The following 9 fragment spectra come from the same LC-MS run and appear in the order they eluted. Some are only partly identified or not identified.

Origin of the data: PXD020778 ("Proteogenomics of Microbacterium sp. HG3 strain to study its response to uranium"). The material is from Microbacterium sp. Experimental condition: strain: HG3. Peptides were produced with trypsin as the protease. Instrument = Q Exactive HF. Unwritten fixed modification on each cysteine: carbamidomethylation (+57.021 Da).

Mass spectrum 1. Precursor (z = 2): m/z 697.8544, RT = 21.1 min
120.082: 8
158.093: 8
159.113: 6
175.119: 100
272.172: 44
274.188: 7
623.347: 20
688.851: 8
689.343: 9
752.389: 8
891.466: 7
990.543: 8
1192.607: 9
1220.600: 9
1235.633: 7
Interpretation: QGDSVRETFTVR
Reliability: 90%
Modifications: none
Matched peaks: 175.119 [y1]; 274.188 [y2]; 623.347 [y5]; 752.389 [y6]; 1220.600 [b11]; 891.466 [y7-NH3]; 990.543 [y8-NH3]; 1192.607 [y10-NH3]; 158.093 [a2]; 688.851 [p-H2O²⁺]; 689.343 [p-NH3²⁺]; 120.082 [immonium F]

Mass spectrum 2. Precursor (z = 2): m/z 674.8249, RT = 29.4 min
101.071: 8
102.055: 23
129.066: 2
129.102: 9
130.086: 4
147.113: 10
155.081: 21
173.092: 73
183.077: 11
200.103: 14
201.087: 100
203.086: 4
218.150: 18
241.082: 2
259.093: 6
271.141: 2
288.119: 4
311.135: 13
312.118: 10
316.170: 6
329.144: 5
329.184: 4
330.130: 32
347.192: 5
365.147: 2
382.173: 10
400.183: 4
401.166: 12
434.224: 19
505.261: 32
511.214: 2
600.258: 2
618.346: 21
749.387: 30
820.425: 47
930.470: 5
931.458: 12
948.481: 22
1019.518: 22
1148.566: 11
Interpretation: AEEAQAMIASEAK
Reliability: 99%
Modifications: none
Matched peaks: 147.113 [y1]; 218.150 [y2]; 347.192 [y3]; 434.224 [y4]; 505.261 [y5]; 618.346 [y6]; 749.387 [y7]; 820.425 [y8]; 948.481 [y9]; 1019.518 [y10]; 1148.566 [y11]; 201.087 [b2]; 330.130 [b3]; 401.166 [b4]; 600.258 [b6]; 129.102 [y1-H2O]; 130.086 [y1-NH3]; 329.184 [y3-H2O]; 930.470 [y9-H2O]; 931.458 [y9-NH3]; 183.077 [b2-H2O]; 312.118 [b3-H2O]; 511.214 [b5-H2O]; 173.092 [a2]; 200.103 [internal-AQ]; 203.086 [internal-AM]; 241.082 [internal-EE-H2O]; 259.093 [internal-EE]; 271.141 [internal-AQA]; 288.119 [internal-ASE]; 311.135 [internal-EAQ-H2O]; 316.170 [internal-AMI]; 329.144 [internal-EAQ]; 400.183 [internal-EAQA]; 101.071 [immonium Q]; 102.055 [immonium E]

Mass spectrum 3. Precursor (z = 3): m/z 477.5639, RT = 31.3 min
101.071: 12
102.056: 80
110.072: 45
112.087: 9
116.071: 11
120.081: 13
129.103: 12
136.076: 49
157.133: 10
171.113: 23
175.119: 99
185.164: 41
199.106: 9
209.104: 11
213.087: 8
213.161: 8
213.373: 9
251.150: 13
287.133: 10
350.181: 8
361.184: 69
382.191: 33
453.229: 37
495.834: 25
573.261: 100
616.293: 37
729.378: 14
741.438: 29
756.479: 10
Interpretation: MLHAYLEPDADR
Reliability: 99%
Modifications: none
Matched peaks: 175.119 [y1]; 361.184 [y3]; 573.261 [y5]; 287.133 [y5²⁺]; 382.191 [b3]; 453.229 [b4]; 616.293 [b5]; 729.378 [b6]; 209.104 [internal-HA]; 213.087 [internal-PD]; 251.150 [internal-LH]; 102.056 [immonium E]; 110.072 [immonium H]; 112.087 [immonium R-NH3]; 136.076 [immonium Y]

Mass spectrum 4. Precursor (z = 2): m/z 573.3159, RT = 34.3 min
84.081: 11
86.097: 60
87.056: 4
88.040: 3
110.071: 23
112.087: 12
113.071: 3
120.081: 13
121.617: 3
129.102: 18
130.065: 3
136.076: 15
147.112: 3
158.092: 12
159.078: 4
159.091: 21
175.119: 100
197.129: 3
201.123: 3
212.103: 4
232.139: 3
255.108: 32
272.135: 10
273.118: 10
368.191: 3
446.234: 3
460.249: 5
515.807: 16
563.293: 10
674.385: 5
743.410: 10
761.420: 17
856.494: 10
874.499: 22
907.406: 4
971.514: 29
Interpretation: DRLSTLGLDR
Reliability: 99%
Modifications: none
Matched peaks: 175.119 [y1]; 460.249 [y4]; 674.385 [y6]; 761.420 [y7]; 874.499 [y8]; 515.807 [y9²⁺]; 272.135 [b2]; 743.410 [b7]; 856.494 [b8]; 971.514 [b9]; 158.092 [y1-NH3]; 273.118 [y2-NH3]; 255.108 [b2-NH3]; 368.191 [b3-NH3]; 88.040 [a1]; 201.123 [internal-LS]; 86.097 [immonium L/I]; 112.087 [immonium R-NH3]

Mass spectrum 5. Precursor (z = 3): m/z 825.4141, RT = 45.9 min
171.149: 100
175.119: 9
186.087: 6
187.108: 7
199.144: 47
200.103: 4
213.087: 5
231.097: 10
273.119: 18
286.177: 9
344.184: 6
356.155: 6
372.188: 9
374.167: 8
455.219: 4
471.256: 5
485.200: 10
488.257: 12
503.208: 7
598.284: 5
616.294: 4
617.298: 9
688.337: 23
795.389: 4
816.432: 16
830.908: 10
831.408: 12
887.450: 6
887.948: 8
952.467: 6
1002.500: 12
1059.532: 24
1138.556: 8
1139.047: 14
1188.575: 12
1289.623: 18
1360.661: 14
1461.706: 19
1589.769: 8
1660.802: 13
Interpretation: VVSGQTEIAQTATEGWKAENAQR
Reliability: 99%
Modifications: none
Matched peaks: 175.119 [y1]; 488.257 [y4]; 617.298 [y5]; 688.337 [y6]; 816.432 [y7]; 1059.532 [y9]; 1188.575 [y10]; 1289.623 [y11]; 1360.661 [y12]; 1461.706 [y13]; 1589.769 [y14]; 795.389 [y14²⁺]; 1660.802 [y15]; 830.908 [y15²⁺]; 887.450 [y16²⁺]; 1138.556 [y21²⁺]; 199.144 [b2]; 286.177 [b3]; 471.256 [b5]; 171.149 [a2]; 186.087 [internal-GQ]; 187.108 [internal-VS]; 200.103 [internal-AQ]; 213.087 [internal-TE-H2O]; 231.097 [internal-TE]; 273.119 [internal-SGQ]; 344.184 [internal-TEI]; 372.188 [internal-VSGQ]; 374.167 [internal-SGQT]; 831.408 [y15²⁺ isotope]; 887.948 [y16²⁺ isotope]

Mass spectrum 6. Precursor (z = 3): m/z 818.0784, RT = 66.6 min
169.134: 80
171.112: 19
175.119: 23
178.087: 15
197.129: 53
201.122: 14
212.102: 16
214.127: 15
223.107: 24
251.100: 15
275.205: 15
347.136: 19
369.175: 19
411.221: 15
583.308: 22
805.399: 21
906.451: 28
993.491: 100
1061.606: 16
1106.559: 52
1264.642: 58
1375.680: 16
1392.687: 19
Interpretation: YSNPVVDTAIQSAISTNDEATKK
Reliability: 90%
Modifications: none
Matched peaks: 275.205 [y2]; 805.399 [y7]; 906.451 [y8]; 993.491 [y9]; 1106.559 [y10]; 1264.642 [y12]; 1392.687 [y13]; 251.100 [b2]; 1375.680 [y13-NH3]; 347.136 [b3-H2O]; 223.107 [a2]; 169.134 [internal-PV-CO]; 197.129 [internal-PV]; 201.122 [internal-IS]; 212.102 [internal-NP]; 411.221 [internal-PVVD]; 583.308 [internal-PVVDTA]

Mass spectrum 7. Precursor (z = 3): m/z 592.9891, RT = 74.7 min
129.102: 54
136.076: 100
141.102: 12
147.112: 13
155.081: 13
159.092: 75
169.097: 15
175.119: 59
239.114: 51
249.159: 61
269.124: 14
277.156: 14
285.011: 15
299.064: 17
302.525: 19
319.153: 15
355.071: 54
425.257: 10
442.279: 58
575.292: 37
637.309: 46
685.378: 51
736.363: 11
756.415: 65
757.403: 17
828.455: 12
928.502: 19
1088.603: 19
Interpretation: DRLHDVLTAAGWPAVR
Reliability: 90%
Modifications: none
Matched peaks: 175.119 [y1]; 442.279 [y4]; 685.378 [y6]; 756.415 [y7]; 928.502 [y9]; 637.309 [b5]; 319.153 [b5²⁺]; 425.257 [y4-NH3]; 141.102 [internal-PA-CO]; 169.097 [internal-PA]; 159.092 [immonium W]

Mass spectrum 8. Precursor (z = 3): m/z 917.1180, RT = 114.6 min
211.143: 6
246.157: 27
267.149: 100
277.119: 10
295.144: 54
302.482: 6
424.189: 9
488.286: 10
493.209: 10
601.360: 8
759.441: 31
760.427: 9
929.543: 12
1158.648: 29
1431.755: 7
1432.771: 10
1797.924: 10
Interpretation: FFESIDDVPMHCITQGLGTILEAR
Reliability: 90%
Modifications: only the fixed ones
Matched peaks: 246.157 [y2]; 488.286 [y4]; 601.360 [y5]; 759.441 [y7]; 929.543 [y9]; 1158.648 [y11]; 1431.755 [y13]; 295.144 [b2]; 424.189 [b3]; 493.209 [b4-H2O]; 267.149 [a2]; 277.119 [internal-FE]; 1432.771 [y13 isotope]

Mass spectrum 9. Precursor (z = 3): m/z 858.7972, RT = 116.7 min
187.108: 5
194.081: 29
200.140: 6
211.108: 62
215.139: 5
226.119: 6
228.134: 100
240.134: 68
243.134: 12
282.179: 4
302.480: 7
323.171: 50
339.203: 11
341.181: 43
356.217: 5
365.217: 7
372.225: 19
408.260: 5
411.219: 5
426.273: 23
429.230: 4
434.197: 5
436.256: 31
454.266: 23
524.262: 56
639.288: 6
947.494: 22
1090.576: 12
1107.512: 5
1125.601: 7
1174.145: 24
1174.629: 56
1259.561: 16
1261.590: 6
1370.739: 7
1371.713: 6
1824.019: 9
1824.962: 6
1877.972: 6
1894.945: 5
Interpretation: VQPAATLPTTLLMLETVRDWYR
Reliability: 60%
Matched peaks: 524.262 [y3]; 639.288 [y4]; 947.494 [y15²⁺]; 1125.601 [y19²⁺]; 228.134 [b2]; 1107.512 [y8-NH3]; 211.108 [b2-NH3]; 200.140 [a2]; 240.134 [internal-PAA]; 341.181 [internal-PAAT]; 454.266 [internal-PAATL]